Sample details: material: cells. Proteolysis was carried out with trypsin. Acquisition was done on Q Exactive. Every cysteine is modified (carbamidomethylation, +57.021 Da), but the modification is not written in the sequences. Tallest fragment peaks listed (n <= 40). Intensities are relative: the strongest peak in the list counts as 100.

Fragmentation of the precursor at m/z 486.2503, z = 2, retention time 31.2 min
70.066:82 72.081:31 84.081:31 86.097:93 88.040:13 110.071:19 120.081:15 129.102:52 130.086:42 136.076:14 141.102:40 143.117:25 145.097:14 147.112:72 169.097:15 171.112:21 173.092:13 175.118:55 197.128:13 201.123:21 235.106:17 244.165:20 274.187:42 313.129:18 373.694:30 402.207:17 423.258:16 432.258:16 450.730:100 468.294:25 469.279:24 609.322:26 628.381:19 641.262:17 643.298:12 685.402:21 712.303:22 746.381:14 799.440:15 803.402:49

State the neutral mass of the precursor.
The neutral mass is 970.486 Da, from (m/z − 1.00728) × 2.

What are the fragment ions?
y8(2+): 450.730
imm L/I: 86.097
imm P: 70.066
y1: 147.112
y1-H2O: 129.102
y7: 803.402
y1-NH3: 130.086
a2: 141.102
imm K-NH3: 84.081
y6(2+): 373.694
y5: 609.322
b7: 712.303
imm H: 110.071
internal PGHADY: 641.262
y7(2+): 402.207
y3: 423.258
b2: 169.097
y6: 746.381
imm Y: 136.076
imm D: 88.040

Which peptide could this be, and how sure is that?
APGHADYIK, 99%

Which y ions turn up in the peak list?
y1, y3, y5, y6, y7 and y8.

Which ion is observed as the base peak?
The annotation at m/z 450.730 is y8(2+), which stands for the last 8 residues (PGHADYIK), charge 2+.